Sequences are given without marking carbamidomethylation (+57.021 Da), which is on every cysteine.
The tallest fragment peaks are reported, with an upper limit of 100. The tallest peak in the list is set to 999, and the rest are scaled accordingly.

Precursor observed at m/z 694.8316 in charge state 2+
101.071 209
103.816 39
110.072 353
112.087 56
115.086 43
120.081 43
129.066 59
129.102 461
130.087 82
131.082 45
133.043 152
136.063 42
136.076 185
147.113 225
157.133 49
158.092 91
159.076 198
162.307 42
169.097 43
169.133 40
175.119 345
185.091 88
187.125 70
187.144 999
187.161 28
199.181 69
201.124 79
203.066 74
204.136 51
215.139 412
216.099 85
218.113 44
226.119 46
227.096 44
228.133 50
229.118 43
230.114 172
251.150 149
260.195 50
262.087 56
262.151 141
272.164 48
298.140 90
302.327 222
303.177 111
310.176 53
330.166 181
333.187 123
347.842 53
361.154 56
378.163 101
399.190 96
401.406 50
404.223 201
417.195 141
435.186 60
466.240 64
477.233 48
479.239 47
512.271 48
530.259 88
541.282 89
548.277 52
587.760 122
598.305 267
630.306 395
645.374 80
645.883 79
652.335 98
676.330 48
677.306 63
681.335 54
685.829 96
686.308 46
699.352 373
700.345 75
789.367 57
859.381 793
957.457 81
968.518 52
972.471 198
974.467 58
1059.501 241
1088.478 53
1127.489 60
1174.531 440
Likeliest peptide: TLDSLCTGHAASR
Match probability: 99%
Theoretical neutral mass: 1387.6514 Da
Intensity explained: 60%
Backbone bonds with an ion: 11 of 12
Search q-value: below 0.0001
Precursor neutral mass: 1387.649 Da
Order not shown by the fragments: T1-L2
Fragment assignments:
| m/z | ion |
|---|---|
| 110.07 | imm. H |
| 112.09 | imm. R-NH3 |
| 131.08 | internal TG-CO |
| 133.04 | imm. C(cam) |
| 158.09 | y1-NH3+ |
| 159.08 | internal TG |
| 175.12 | y1+ |
| 187.14 | a2+ |
| 201.12 | internal SL |
| 203.07 | internal DS |
| 215.14 | b2+ |
| 229.12 | internal LD |
| 230.11 | internal AAS |
| 262.09 | internal CT |
| 262.15 | y2+ |
| 330.17 | b3+ |
| 333.19 | y3+ |
| 361.15 | internal SLC |
| 399.19 | b4-H2O+ |
| 404.22 | y4+ |
| 417.20 | b4+ |
| 512.27 | b5-H2O+ |
| 530.26 | y10++ |
| 541.28 | y5+ |
| 587.76 | y11++ |
| 598.31 | y6+ |
| 681.34 | y7-H2O+ |
| 685.83 | precursor-H2O++ |
| 686.31 | precursor-NH3++ |
| 699.35 | y7+ |
| 859.38 | y8+ |
| 972.47 | y9+ |
| 1059.50 | y10+ |
| 1174.53 | y11+ |

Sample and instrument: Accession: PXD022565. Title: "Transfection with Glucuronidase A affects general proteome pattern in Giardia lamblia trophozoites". The specimen is from Giardia duodenalis assemblage B. Sample conditions: strain: WBC6; material: trophozoites; genotype: wild type (untransfected); medium: modified TYI-S-33. Proteins were proteolysed with trypsin. Instrument and fragmentation method: Q Exactive HF, HCD.